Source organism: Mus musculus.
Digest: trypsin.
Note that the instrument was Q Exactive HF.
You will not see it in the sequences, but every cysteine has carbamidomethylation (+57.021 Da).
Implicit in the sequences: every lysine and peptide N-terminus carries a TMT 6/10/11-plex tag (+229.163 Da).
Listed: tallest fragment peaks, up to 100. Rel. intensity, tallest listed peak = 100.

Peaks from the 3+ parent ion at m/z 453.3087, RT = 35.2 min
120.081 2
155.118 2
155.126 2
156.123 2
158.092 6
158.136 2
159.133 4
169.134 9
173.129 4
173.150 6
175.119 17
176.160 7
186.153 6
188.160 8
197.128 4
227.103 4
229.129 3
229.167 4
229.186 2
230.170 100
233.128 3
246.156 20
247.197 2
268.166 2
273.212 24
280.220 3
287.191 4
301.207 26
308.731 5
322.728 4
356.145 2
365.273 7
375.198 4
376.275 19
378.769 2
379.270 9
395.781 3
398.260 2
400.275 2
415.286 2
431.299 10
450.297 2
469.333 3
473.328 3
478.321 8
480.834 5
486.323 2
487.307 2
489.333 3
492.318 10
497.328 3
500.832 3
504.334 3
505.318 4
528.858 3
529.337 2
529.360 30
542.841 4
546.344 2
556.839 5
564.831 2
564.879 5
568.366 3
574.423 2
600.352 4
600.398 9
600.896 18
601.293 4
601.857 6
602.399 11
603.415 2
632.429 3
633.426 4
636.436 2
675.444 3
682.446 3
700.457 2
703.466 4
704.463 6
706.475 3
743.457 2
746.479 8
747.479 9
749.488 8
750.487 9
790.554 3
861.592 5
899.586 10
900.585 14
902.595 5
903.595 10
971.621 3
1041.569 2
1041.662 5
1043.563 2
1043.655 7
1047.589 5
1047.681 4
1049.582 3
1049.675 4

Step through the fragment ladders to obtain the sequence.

With m/z 453.3087 and charge 3+, the precursor has a neutral mass of 1356.904 Da.

Take water plus a proton (19.018) as the start and read the y series from the C-terminus:
y1 376.275: +357.257 = K(+229.16)
y3 790.554: +414.279 = a gap that may be G + K(+229.16) (this step gives no order)
y4 861.592: +71.038 = A
How far from the last y ion to MH+? 496.32 = a gap (residues unknown)

b series, reading in from the N-terminus, initial value a proton (1.007):
b1 301.207: +300.200 = A with the terminal +229.16
b2 398.260: +97.053 = P
b3 497.328: +99.068 = V
b4 568.366: +71.038 = A
Gap between the last b ion and the whole peptide (MH+, less water): 771.53 = a gap (residues unknown)

So far the sequence reads APVA[gap 414.279]K, with masses in place of the unread parts.

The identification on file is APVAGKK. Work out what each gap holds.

414.279 = GK[TMT6plex] (calculated 414.279)
Whole peptide: calculated 1356.906 Da, measured 1356.904.

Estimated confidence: 95%
Marked peaks: 230.17 -> cleaved tag, 268.17 -> int PVA, 273.21 -> a1, 301.21 -> b1, 376.28 -> y1, 395.78 -> y3^2, 398.26 -> b2, 431.30 -> y4^2, 469.33 -> a3, 480.83 -> y5^2, 486.32 -> int AGK, 497.33 -> b3, 529.36 -> y6^2, 568.37 -> b4, 682.45 -> int PVAGK, 790.55 -> y3, 861.59 -> y4